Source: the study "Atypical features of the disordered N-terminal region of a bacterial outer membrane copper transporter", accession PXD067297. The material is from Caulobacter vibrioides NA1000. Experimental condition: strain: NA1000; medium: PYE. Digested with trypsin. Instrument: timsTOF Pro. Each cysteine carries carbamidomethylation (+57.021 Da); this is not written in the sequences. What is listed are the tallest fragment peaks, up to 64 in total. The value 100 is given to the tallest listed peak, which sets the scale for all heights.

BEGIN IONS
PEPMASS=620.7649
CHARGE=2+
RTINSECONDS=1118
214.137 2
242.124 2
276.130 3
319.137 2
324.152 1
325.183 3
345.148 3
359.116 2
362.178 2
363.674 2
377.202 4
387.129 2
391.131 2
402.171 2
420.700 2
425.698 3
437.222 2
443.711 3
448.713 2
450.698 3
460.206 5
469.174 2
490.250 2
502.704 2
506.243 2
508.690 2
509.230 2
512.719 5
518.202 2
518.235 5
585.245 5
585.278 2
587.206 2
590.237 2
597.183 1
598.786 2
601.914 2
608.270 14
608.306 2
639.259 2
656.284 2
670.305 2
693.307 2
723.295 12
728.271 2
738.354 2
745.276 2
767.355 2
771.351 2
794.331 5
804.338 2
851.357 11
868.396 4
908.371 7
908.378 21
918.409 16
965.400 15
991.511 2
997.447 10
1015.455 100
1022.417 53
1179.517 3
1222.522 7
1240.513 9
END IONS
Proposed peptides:
* AFGGGGADGDASMK	0.99
Modifications: none | Chemical formula: C50H77N15O20S | Calculated mass: 1239.5190 Da | Intensity explained: 38% | Cleavages seen: 8 of 13 | Protein: Pyruvate, phosphate dikinase (CCNA_01538, A0A0H3C7L8) | Position in protein: 14-27 | Taxon: Caulobacter vibrioides | Termini: one end was not made by the enzyme
Marked peaks:
m/z 276.13: b3
m/z 319.14: int(FGGG)
m/z 359.12: int(ADGD)
m/z 502.70: y12-H2O++
m/z 518.24: b7
m/z 585.25: y13++
m/z 608.27: y6
m/z 723.30: y7
m/z 794.33: y8
m/z 851.36: y9
m/z 908.38: y10
m/z 965.40: y11
m/z 1022.42: y12